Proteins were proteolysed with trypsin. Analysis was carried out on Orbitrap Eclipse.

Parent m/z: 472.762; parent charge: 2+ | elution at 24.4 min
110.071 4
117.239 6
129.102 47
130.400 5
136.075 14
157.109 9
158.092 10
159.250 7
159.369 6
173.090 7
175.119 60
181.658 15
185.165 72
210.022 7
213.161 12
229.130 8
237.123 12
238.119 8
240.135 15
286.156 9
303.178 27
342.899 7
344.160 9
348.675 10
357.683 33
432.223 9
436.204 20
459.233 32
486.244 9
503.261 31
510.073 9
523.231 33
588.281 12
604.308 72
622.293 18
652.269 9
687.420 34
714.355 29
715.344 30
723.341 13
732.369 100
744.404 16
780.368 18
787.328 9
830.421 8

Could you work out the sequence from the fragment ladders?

The neutral mass of the precursor (m/z 472.762, 2+) is 943.509 Da.

y series read C-terminus first; origin at water plus a proton (19.018):
y1 175.119: +156.101 = R
y2 303.178: +128.059 = Q
y3 432.223: +129.045 = E
y4 503.261: +71.038 = A
y5 604.308: +101.047 = T
y6 732.369: +128.061 = Q
The last y ion falls 212.15 short of MH+, which corresponds to a mass that would fit L/I + V

Sequence with mass gaps: [212.15 Da]QTAEQR.

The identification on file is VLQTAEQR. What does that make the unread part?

- VL: calculated 212.152, observed 212.15
Whole peptide: calculated 943.509 Da, measured 943.509.

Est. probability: 99%
Matched peaks: y6 (732.369), a2 (185.165), y5 (604.308), y1 (175.119), y6-18^2 (357.683), y4 (503.261), y6-17 (715.344), y6-18 (714.355), y2 (303.178), b2 (213.161), y1-17 (158.092), y3 (432.223), y1-18 (157.109), y2-17 (286.156)